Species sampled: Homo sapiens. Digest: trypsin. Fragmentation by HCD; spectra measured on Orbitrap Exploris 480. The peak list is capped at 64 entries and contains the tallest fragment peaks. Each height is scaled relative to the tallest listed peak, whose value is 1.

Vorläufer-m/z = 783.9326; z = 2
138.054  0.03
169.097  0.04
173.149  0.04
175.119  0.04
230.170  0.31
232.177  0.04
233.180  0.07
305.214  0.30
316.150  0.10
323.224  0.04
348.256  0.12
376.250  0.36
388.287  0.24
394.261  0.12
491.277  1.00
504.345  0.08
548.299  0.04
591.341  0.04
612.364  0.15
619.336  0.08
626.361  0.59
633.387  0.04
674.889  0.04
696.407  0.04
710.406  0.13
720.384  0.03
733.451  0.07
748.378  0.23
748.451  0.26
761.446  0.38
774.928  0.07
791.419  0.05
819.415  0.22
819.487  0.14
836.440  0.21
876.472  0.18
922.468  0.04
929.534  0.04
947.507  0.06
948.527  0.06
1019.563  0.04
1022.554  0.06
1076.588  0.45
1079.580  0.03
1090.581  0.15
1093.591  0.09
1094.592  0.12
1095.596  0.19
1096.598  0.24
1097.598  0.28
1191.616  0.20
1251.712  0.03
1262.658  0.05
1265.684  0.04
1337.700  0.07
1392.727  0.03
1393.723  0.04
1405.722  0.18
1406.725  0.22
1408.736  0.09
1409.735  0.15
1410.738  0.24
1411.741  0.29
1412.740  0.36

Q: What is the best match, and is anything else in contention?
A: (+304.21)-ADGAEAK(+304.21)PAE
ID confidence: confident, 99%

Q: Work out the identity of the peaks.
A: {"b2": 491.28, "b7²⁺": 626.36, "y8": 1076.59, "b1": 376.25, "whole tag": 305.21, "y4": 748.45, "b5": 748.38, "b6": 819.42, "y9": 1191.62, "y5": 819.49, "b9²⁺": 710.41, "a1": 348.26, "y3": 316.15, "int. AK(+304.21)": 504.35, "b4": 619.34, "p-H2O²⁺": 774.93, "y6": 948.53, "a6": 791.42, "b3": 548.30, "y7": 1019.56, "int. PA": 169.10, "b8²⁺": 674.89, "int. EAK(+304.21)": 633.39, "a4": 591.34, "b7": 1251.71, "a5": 720.38}

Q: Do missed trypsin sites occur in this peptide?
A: No site was missed.

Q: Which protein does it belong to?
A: Myosin-9 (MYH9, P35579), residues 1951 to 1960.

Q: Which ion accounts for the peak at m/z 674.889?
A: At m/z 674.889 the ion is b8²⁺, which denotes the first 8 residues (ADGAEAKP), charge 2+.

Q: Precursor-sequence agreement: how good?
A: We calculate m/z 783.9346, so the error is -2.5 ppm.